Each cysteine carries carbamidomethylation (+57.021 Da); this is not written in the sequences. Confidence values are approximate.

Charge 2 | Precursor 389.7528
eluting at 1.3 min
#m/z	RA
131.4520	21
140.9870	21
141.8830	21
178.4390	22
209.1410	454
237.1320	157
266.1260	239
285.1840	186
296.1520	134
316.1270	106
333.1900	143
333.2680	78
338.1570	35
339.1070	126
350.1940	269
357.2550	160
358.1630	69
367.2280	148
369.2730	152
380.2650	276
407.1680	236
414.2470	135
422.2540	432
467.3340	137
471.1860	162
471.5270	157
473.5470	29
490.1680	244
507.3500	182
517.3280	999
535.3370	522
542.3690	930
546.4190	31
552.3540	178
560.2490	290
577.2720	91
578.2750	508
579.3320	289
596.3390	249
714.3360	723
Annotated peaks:
357.26  y3 +IPK
542.37  y5 +GK
237.13  b2 +HV
422.25  b4 +GK
535.34  b5 +I
467.33  y4-H2O
517.33  b5-H2O
209.14  a2
Sequence: HVGKIPK (moderate, 65%)

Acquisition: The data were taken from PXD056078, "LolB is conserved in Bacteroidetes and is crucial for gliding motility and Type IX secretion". This one is from Flavobacterium johnsoniae. Protease for the digest: trypsin. Acquisition was done on timsTOF Pro.